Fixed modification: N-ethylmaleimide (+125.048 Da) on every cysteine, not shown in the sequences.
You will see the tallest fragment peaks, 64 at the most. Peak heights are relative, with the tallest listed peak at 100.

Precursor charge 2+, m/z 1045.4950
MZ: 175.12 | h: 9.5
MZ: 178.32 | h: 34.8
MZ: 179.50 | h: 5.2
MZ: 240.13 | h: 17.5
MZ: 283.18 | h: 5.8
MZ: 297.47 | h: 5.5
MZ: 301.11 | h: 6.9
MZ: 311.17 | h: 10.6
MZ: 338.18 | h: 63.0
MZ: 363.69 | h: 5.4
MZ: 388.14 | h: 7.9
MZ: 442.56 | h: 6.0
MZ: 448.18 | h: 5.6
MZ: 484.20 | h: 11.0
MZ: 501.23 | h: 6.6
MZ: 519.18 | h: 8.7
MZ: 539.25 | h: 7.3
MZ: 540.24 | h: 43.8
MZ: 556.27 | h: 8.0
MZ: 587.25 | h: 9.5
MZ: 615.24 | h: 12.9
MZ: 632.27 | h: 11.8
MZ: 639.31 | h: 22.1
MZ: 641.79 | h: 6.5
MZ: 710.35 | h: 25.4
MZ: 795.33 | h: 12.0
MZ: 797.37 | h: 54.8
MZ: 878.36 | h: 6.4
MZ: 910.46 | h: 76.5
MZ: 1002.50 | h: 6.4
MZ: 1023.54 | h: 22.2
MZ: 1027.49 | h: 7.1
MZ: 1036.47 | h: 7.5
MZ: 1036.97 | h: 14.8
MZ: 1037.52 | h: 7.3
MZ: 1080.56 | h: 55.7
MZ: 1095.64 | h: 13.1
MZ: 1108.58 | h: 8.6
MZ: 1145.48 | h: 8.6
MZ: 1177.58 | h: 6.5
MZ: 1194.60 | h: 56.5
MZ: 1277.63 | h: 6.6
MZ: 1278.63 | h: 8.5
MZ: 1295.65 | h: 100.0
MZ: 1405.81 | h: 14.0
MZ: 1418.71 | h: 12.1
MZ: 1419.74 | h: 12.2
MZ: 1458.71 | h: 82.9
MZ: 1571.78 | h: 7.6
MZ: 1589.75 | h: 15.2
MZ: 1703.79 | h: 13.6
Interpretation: LSGENMYTNGILSAVSDYR (prob. 99%)
Theoretical neutral mass: 2088.9786 Da | Error: -1.5 ppm | Explained intensity: 78% | Bonds covered: 14 of 18 | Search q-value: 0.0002 | Order not shown by the fragments: L1-E4, S16-D17
Peaks accounted for:
ion	m/z
y1+	175.12
b3-H2O+	240.13
int(GEN)	301.11
y2+	338.18
int(SGEN)	388.14
b5-NH3+	484.20
b5+	501.23
y4+	540.24
b6-NH3+	615.24
b6+	632.27
y5+	639.31
y6+	710.35
b7+	795.33
y7+	797.37
b8-H2O+	878.36
y8+	910.46
y9+	1023.54
prec-NH3++	1036.97
y10+	1080.56
y11-NH3+	1177.58
y11+	1194.60
y12-H2O+	1277.63
y12-NH3+	1278.63
y12+	1295.65
y13+	1458.71
y14+	1589.75
y15+	1703.79

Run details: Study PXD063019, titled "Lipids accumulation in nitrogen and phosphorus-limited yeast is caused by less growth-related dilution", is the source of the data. Species in the dataset: Yarrowia lipolytica and Rhodotorula toruloides. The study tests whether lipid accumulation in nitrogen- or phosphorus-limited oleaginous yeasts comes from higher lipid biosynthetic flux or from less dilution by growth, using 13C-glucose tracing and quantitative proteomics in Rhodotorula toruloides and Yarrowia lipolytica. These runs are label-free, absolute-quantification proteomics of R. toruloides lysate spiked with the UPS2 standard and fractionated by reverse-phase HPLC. Protein digestion was performed with trypsin. For these spectra the fragmentation method was HCD.